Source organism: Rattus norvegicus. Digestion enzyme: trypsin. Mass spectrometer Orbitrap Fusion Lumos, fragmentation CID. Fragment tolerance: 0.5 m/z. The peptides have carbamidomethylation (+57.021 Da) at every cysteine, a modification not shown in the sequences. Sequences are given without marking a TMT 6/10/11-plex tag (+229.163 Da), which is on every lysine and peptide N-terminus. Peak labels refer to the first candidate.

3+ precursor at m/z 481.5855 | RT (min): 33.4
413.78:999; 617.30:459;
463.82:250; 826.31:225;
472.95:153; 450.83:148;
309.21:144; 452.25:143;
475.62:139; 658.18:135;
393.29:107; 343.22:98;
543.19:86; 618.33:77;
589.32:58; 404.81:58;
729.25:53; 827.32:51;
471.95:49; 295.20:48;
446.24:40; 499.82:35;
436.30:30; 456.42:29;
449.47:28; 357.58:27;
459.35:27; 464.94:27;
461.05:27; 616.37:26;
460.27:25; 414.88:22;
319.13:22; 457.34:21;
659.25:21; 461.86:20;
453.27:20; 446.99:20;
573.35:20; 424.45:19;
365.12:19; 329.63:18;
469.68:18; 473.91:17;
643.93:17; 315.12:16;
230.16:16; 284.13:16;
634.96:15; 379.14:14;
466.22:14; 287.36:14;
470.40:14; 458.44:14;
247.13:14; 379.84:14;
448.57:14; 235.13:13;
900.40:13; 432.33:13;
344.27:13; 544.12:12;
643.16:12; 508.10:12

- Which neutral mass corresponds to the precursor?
  1441.735 Da, calculated as (m/z − 1.00728) × 3.

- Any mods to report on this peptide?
  The answer is no.

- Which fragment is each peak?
  309.21 (b_3^2); 319.13 (y_3); 343.22 (b_1); 393.29 (b_5^2); 413.78 (y_8^2); 450.83 (b_6^2); 452.25 (a_2); 475.62 (prec-H2O^3); 543.19 (y_5); 544.12 (y_5 13C); 589.32 (a_3); 617.30 (b_3); 618.33 (b_3 13C); 658.18 (y_6); 659.25 (y_6 13C); 729.25 (y_7); 826.31 (y_8); 827.32 (y_8 13C)

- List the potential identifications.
  LHHPADSHSGR
Confidence in the match: very high, 99%
Alternative assignments: none in contention

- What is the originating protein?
  COMM domain-containing protein 5 (Commd5, Q9ERR2), residues 11 to 21.